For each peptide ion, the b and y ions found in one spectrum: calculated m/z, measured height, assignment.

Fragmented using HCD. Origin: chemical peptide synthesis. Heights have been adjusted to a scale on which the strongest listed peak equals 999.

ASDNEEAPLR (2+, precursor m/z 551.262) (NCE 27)
(585.34,999) y5,
(456.29,829) y4,
(385.26,809) y3,
(714.38,450) y6,
(943.45,440) y8,
(828.42,370) y7,
(159.08,230) b2,
(517.19,160) b5,
(175.12,130) y1,
(515.74,130) y9^2,
(388.15,80) b4,
(274.10,70) b3,
(1030.48,70) y9,
(646.23,60) b6,
(414.71,50) y7^2,
(288.20,40) y2,
(472.23,40) y8^2,
(717.27,40) b7

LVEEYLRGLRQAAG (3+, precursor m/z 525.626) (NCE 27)
(681.86,999) y12^2,
(731.39,260) y13^2,
(213.16,90) b2,
(617.34,90) y11^2,
(552.82,40) y10^2

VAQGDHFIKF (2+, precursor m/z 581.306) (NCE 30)
(294.18,999) y2,
(531.77,939) y9^2,
(868.43,799) b8,
(171.11,669) b2,
(863.44,589) y7,
(755.35,569) b7,
(166.09,460) y1,
(496.25,410) y8^2,
(991.50,320) y8,
(1062.54,290) y9,
(691.39,230) y5,
(608.28,180) b6,
(299.17,170) b3,
(407.27,130) y3,
(554.33,100) y4,
(498.77,90) b9^2,
(806.42,80) y6,
(996.53,70) b9,
(471.22,50) b5,
(432.22,40) y7^2,
(356.19,30) b4,
(378.18,20) b7^2

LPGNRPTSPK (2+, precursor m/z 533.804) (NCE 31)
(477.26,999) y9^2,
(856.46,150) y8,
(244.17,120) y2,
(953.52,100) y9,
(823.44,80) b8,
(529.30,30) y5,
(211.14,20) b2,
(331.20,20) y3,
(428.74,20) y8^2,
(538.31,20) b5,
(147.11,10) y1,
(736.41,10) b7,
(799.44,10) y7

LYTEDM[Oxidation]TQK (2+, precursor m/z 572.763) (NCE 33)
(868.37,999) y7,
(767.32,260) y6,
(638.28,240) y5,
(277.15,230) b2,
(1031.44,210) y8,
(523.25,140) y4,
(376.22,130) y3,
(147.11,80) y1,
(275.17,60) y2,
(378.20,40) b3,
(434.69,20) y7^2,
(516.22,20) y8^2

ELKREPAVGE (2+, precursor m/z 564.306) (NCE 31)
(462.27,999) b8^2,
(205.08,833) y2,
(499.79,666) y9^2,
(824.46,486) b7,
(923.53,402) b8,
(148.06,333) y1,
(304.15,333) y3,
(885.48,319) y8,
(443.24,278) y8^2,
(472.24,264) y5,
(490.78,264) b9^2,
(757.38,264) y7,
(656.37,222) b5,
(412.73,180) b7^2,
(527.33,97) b4,
(601.28,97) y6,
(243.13,83) b2,
(980.55,83) b9,
(753.43,55) b6